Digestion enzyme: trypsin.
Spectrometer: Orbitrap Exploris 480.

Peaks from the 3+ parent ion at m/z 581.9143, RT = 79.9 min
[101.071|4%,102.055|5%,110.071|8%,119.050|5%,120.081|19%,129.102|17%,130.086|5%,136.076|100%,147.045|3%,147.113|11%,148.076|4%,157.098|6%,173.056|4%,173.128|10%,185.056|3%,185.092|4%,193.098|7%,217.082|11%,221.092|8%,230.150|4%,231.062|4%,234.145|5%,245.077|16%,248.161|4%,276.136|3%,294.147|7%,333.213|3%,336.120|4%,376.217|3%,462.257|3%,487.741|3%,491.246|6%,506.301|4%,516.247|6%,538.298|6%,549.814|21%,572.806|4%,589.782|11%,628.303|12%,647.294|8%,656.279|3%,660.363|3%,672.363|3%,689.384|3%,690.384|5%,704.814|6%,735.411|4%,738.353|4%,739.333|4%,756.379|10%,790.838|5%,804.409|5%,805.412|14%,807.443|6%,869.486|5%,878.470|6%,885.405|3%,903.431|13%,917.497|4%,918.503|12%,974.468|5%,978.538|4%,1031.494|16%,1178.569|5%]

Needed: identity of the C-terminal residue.
Residue: lysine (K).

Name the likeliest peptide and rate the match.
YGDN(deam)DFGAFQHDQTK
Confidence: 0.98

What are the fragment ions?
Q immonium (101.07), H immonium (110.07), F immonium (120.08), y1-H2O+ (129.10), y1-NH3+ (130.09), Y immonium (136.08), y1+ (147.11), int. GD (173.06), a2+ (193.10), b2+ (221.09), y2-H2O+ (230.15), int. DN(deam) (231.06), y2+ (248.16), int. FQ (276.14), b3+ (336.12), y3+ (376.22), y8++ (487.74), y4+ (491.25), y9++ (516.25), y10++ (589.78), y5+ (628.30), y11++ (647.29), y12++ (704.81), y6-H2O+ (738.35), y6-NH3+ (739.33), y14++ (790.84), y7-H2O+ (885.41), y7+ (903.43), y8+ (974.47), y9+ (1031.49), y10+ (1178.57)